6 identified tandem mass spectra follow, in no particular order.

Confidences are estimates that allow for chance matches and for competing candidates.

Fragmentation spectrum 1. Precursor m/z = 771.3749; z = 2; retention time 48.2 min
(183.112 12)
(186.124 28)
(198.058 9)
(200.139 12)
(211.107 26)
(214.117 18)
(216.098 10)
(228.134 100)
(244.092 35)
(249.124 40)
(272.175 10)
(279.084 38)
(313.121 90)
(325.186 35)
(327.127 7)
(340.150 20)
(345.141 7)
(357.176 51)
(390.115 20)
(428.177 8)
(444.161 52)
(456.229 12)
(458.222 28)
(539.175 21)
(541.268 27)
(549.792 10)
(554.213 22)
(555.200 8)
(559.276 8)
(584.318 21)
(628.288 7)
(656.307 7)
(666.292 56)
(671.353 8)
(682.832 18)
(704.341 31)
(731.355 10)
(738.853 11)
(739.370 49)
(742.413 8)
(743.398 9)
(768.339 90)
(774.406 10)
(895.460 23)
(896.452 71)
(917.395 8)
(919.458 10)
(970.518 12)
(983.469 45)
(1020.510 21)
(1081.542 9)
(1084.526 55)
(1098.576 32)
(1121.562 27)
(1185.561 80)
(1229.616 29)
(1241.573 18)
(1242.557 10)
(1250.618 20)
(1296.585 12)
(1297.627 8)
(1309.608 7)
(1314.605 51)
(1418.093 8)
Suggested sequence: INETTSKPVQMM(+15.99)F (confidence 99%)
Neutral mass: 1540.735 Da
Fragment matches:
(183.112 12) none
(186.124 28) none
(198.058 9) none
(200.139 12) a2
(211.107 26) b2-NH3
(214.117 18) none
(216.098 10) internal NE-CO
(228.134 100) b2
(244.092 35) internal NE
(249.124 40) y2-CH4SO
(272.175 10) none
(279.084 38) internal MM(+15.99)
(313.121 90) y2
(325.186 35) internal PVQ
(327.127 7) internal NET-H2O
(340.150 20) b3-NH3
(345.141 7) internal NET
(357.176 51) b3
(390.115 20) none
(428.177 8) none
(444.161 52) y3
(456.229 12) internal PVQM
(458.222 28) b4
(539.175 21) none
(541.268 27) none
(549.792 10) b10++
(554.213 22) y4-H2O
(555.200 8) none
(559.276 8) b5
(584.318 21) none
(628.288 7) b6-H2O
(656.307 7) none
(666.292 56) none
(671.353 8) none
(682.832 18) none
(704.341 31) y6-CH4SO
(731.355 10) none
(738.853 11) none
(739.370 49) prec-CH4SO++
(742.413 8) none
(743.398 9) none
(768.339 90) y6
(774.406 10) none
(895.460 23) none
(896.452 71) none
(917.395 8) none
(919.458 10) none
(970.518 12) b9
(983.469 45) y8
(1020.510 21) y9-CH4SO
(1081.542 9) b10-NH3
(1084.526 55) none
(1098.576 32) b10
(1121.562 27) y10-CH4SO
(1185.561 80) y10
(1229.616 29) b11
(1241.573 18) none
(1242.557 10) none
(1250.618 20) none
(1296.585 12) y11-H2O
(1297.627 8) none
(1309.608 7) none
(1314.605 51) y11
(1418.093 8) none

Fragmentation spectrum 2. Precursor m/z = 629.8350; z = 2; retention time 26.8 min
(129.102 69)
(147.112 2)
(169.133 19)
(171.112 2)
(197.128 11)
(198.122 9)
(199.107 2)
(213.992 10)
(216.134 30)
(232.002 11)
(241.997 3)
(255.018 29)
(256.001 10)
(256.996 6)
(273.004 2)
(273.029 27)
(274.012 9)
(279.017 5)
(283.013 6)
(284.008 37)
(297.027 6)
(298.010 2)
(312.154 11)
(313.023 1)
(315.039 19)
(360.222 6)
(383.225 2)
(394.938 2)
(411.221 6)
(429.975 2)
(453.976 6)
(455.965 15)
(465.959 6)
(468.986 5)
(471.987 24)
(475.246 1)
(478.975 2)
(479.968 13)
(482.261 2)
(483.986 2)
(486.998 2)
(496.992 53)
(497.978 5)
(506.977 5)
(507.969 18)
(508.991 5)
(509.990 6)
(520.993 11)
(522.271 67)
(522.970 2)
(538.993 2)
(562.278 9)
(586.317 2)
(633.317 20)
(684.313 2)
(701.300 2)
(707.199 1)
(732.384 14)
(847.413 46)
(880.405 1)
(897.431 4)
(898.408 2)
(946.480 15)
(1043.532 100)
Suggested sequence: SKPVDVASDNVK (confidence 99%)
Neutral mass: 1257.655 Da
Fragment matches:
(129.102 69) y1-H2O
(147.112 2) y1
(169.133 19) none
(171.112 2) none
(197.128 11) none
(198.122 9) b2-H2O
(199.107 2) b2-NH3
(213.992 10) none
(216.134 30) b2
(232.002 11) none
(241.997 3) none
(255.018 29) none
(256.001 10) none
(256.996 6) none
(273.004 2) none
(273.029 27) none
(274.012 9) none
(279.017 5) none
(283.013 6) none
(284.008 37) none
(297.027 6) none
(298.010 2) none
(312.154 11) internal PVD
(313.023 1) none
(315.039 19) none
(360.222 6) y3
(383.225 2) none
(394.938 2) none
(411.221 6) internal PVDV
(429.975 2) none
(453.976 6) none
(455.965 15) none
(465.959 6) none
(468.986 5) none
(471.987 24) none
(475.246 1) y4
(478.975 2) none
(479.968 13) none
(482.261 2) internal PVDVA
(483.986 2) none
(486.998 2) none
(496.992 53) none
(497.978 5) none
(506.977 5) none
(507.969 18) none
(508.991 5) none
(509.990 6) none
(520.993 11) none
(522.271 67) y10++
(522.970 2) none
(538.993 2) none
(562.278 9) y5
(586.317 2) y11++
(633.317 20) y6
(684.313 2) none
(701.300 2) none
(707.199 1) none
(732.384 14) y7
(847.413 46) y8
(880.405 1) none
(897.431 4) none
(898.408 2) none
(946.480 15) y9
(1043.532 100) y10

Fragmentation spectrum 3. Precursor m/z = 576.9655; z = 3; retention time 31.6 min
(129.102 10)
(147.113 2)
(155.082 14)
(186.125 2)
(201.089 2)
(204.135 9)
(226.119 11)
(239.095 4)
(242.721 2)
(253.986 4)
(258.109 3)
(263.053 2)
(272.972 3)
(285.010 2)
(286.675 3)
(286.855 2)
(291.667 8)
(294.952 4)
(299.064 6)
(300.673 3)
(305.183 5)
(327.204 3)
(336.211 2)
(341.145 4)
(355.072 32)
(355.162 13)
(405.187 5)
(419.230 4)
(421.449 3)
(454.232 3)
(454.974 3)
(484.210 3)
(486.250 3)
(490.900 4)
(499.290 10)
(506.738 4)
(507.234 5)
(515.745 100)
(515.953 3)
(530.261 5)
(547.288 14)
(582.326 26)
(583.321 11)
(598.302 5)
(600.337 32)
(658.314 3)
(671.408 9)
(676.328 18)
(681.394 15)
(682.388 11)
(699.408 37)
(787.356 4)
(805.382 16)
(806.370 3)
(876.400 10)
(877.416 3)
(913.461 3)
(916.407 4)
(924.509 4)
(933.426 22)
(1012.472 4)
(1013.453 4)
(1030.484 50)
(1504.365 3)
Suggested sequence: KLEQTVPGAEEQNTGK (confidence 99%)
Neutral mass: 1727.875 Da
Fragment matches:
(129.102 10) y1-H2O
(147.113 2) y1
(155.082 14) internal PG
(186.125 2) y2-H2O
(201.089 2) internal AE
(204.135 9) y2
(226.119 11) internal PGA
(239.095 4) none
(242.721 2) none
(253.986 4) none
(258.109 3) internal EQ
(263.053 2) none
(272.972 3) none
(285.010 2) none
(286.675 3) none
(286.855 2) none
(291.667 8) b5-H2O++
(294.952 4) none
(299.064 6) none
(300.673 3) b5++
(305.183 5) y3
(327.204 3) none
(336.211 2) none
(341.145 4) none
(355.072 32) none
(355.162 13) internal PGAE
(405.187 5) none
(419.230 4) y4
(421.449 3) none
(454.232 3) none
(454.974 3) none
(484.210 3) none
(486.250 3) none
(490.900 4) none
(499.290 10) b4
(506.738 4) y10-H2O++
(507.234 5) y10-NH3++
(515.745 100) y10++
(515.953 3) none
(530.261 5) y5-NH3
(547.288 14) y5
(582.326 26) b5-H2O
(583.321 11) none
(598.302 5) none
(600.337 32) b5
(658.314 3) y6-H2O
(671.408 9) a6
(676.328 18) y6
(681.394 15) b6-H2O
(682.388 11) none
(699.408 37) b6
(787.356 4) y7-H2O
(805.382 16) none
(806.370 3) none
(876.400 10) none
(877.416 3) none
(913.461 3) none
(916.407 4) y9-NH3
(924.509 4) none
(933.426 22) y9
(1012.472 4) y10-H2O
(1013.453 4) y10-NH3
(1030.484 50) y10
(1504.365 3) none

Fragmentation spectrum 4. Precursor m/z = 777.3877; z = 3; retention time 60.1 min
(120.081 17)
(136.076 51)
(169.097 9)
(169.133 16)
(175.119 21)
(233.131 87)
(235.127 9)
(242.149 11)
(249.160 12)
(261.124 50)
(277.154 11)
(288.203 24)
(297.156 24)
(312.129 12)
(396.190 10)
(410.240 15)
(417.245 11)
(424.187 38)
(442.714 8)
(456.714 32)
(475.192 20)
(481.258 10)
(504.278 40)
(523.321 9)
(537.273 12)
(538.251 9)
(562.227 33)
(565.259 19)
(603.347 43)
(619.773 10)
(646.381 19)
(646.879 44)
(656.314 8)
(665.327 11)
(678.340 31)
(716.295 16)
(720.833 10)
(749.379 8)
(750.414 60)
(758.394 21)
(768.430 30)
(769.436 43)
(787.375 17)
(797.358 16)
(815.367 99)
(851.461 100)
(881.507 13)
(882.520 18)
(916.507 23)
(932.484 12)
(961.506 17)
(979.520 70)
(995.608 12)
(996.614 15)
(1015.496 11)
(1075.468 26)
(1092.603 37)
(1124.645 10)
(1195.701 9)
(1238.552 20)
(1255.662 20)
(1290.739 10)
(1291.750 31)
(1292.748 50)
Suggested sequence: SSHYSPGVPYYLQTFVSEIR (confidence 99%)
Neutral mass: 2329.141 Da
Fragment matches:
(120.081 17) imm F
(136.076 51) imm Y
(169.097 9) none
(169.133 16) none
(175.119 21) y1
(233.131 87) none
(235.127 9) none
(242.149 11) internal LQ
(249.160 12) internal YL-CO
(261.124 50) internal PY
(277.154 11) internal YL
(288.203 24) y2
(297.156 24) none
(312.129 12) b3
(396.190 10) none
(410.240 15) none
(417.245 11) y3
(424.187 38) internal PYY
(442.714 8) none
(456.714 32) b9++
(475.192 20) b4
(481.258 10) y8-H2O++
(504.278 40) y4
(523.321 9) none
(537.273 12) internal PYYL
(538.251 9) b10++
(562.227 33) b5
(565.259 19) none
(603.347 43) y5
(619.773 10) b11++
(646.381 19) none
(646.879 44) none
(656.314 8) none
(665.327 11) internal PYYLQ
(678.340 31) none
(716.295 16) b7
(720.833 10) none
(749.379 8) y12-H2O++
(750.414 60) y6
(758.394 21) y12++
(768.430 30) none
(769.436 43) none
(787.375 17) a8
(797.358 16) b8-H2O
(815.367 99) b8
(851.461 100) y7
(881.507 13) none
(882.520 18) none
(916.507 23) none
(932.484 12) none
(961.506 17) y8-H2O
(979.520 70) y8
(995.608 12) none
(996.614 15) none
(1015.496 11) none
(1075.468 26) b10
(1092.603 37) y9
(1124.645 10) none
(1195.701 9) none
(1238.552 20) b11
(1255.662 20) y10
(1290.739 10) none
(1291.750 31) none
(1292.748 50) none

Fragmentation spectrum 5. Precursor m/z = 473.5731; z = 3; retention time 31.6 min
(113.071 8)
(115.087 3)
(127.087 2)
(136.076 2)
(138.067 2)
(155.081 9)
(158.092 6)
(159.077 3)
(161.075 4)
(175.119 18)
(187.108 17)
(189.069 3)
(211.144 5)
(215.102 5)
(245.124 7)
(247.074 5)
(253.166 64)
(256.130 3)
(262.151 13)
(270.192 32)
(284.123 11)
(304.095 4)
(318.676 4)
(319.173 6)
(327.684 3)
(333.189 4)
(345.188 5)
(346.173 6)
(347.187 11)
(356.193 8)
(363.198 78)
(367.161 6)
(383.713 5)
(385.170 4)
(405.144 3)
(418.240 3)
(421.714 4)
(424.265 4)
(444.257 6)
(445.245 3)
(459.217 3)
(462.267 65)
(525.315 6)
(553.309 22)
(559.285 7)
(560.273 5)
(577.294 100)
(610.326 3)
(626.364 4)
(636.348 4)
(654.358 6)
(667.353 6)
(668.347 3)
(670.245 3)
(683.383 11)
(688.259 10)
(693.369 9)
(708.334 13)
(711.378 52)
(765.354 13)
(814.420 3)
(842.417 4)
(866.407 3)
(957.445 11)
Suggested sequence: IRPGETGMDVTSR (confidence 99%)
Neutral mass: 1417.697 Da
Fragment matches:
(113.071 8) none
(115.087 3) none
(127.087 2) b2-NH3++
(136.076 2) none
(138.067 2) none
(155.081 9) internal PG
(158.092 6) y1-NH3
(159.077 3) internal TG
(161.075 4) internal GM-CO
(175.119 18) y1
(187.108 17) internal DV-CO
(189.069 3) internal GM
(211.144 5) none
(215.102 5) internal DV
(245.124 7) y2-NH3
(247.074 5) internal MD
(253.166 64) b2-NH3
(256.130 3) none
(262.151 13) y2
(270.192 32) b2
(284.123 11) internal PGE
(304.095 4) internal GMD
(318.676 4) b6-H2O++
(319.173 6) none
(327.684 3) b6++
(333.189 4) none
(345.188 5) y3-H2O
(346.173 6) y3-NH3
(347.187 11) b7-H2O++
(356.193 8) b7++
(363.198 78) y3
(367.161 6) none
(383.713 5) none
(385.170 4) internal PGET
(405.144 3) internal TGMD
(418.240 3) none
(421.714 4) b8++
(424.265 4) b4
(444.257 6) y4-H2O
(445.245 3) y4-NH3
(459.217 3) none
(462.267 65) y4
(525.315 6) a5
(553.309 22) b5
(559.285 7) y5-H2O
(560.273 5) none
(577.294 100) y5
(610.326 3) none
(626.364 4) a6
(636.348 4) b6-H2O
(654.358 6) b6
(667.353 6) none
(668.347 3) none
(670.245 3) none
(683.383 11) a7
(688.259 10) none
(693.369 9) b7-H2O
(708.334 13) y6
(711.378 52) b7
(765.354 13) y7
(814.420 3) a8
(842.417 4) b8
(866.407 3) y8
(957.445 11) b9

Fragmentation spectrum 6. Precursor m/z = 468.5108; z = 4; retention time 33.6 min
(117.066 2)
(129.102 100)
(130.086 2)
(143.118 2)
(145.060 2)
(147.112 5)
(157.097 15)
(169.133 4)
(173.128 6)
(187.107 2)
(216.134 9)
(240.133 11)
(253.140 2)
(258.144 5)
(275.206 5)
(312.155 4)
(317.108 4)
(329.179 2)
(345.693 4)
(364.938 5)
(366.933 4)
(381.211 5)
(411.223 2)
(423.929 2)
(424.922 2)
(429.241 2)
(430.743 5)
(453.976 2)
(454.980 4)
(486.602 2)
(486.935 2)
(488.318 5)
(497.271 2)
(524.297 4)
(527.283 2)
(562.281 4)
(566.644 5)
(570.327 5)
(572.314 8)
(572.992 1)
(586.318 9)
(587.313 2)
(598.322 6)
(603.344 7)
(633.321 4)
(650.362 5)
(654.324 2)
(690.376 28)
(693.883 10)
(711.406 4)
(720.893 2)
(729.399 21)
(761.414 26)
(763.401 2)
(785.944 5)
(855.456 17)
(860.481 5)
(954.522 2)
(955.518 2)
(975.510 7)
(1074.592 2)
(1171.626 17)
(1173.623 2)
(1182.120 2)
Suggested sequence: GVGSLASKPVDVASDNVKK (confidence 99%)
Neutral mass: 1870.014 Da
Fragment matches:
(117.066 2) internal GS-CO
(129.102 100) a2
(130.086 2) y1-NH3
(143.118 2) none
(145.060 2) internal GS
(147.112 5) y1
(157.097 15) b2
(169.133 4) none
(173.128 6) none
(187.107 2) none
(216.134 9) internal SK
(240.133 11) internal GSL-H2O
(253.140 2) none
(258.144 5) internal GSL
(275.206 5) y2
(312.155 4) internal PVD
(317.108 4) internal SDN
(329.179 2) internal GSLA
(345.693 4) y6++
(364.938 5) none
(366.933 4) none
(381.211 5) y7++
(411.223 2) internal PVDV
(423.929 2) none
(424.922 2) none
(429.241 2) none
(430.743 5) y8++
(453.976 2) none
(454.980 4) none
(486.602 2) y14+++
(486.935 2) y14+++ M+1
(488.318 5) y4
(497.271 2) b11-H2O++
(524.297 4) y15+++
(527.283 2) none
(562.281 4) none
(566.644 5) none
(570.327 5) none
(572.314 8) none
(572.992 1) none
(586.318 9) y11++
(587.313 2) none
(598.322 6) none
(603.344 7) y5
(633.321 4) none
(650.362 5) y12++
(654.324 2) none
(690.376 28) y6
(693.883 10) y13++
(711.406 4) none
(720.893 2) y14-NH3++
(729.399 21) y14++
(761.414 26) y7
(763.401 2) none
(785.944 5) y15++
(855.456 17) none
(860.481 5) y8
(954.522 2) none
(955.518 2) none
(975.510 7) y9
(1074.592 2) none
(1171.626 17) y11
(1173.623 2) none
(1182.120 2) none

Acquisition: Sample species: Homo sapiens. Fragmentation technique: HCD.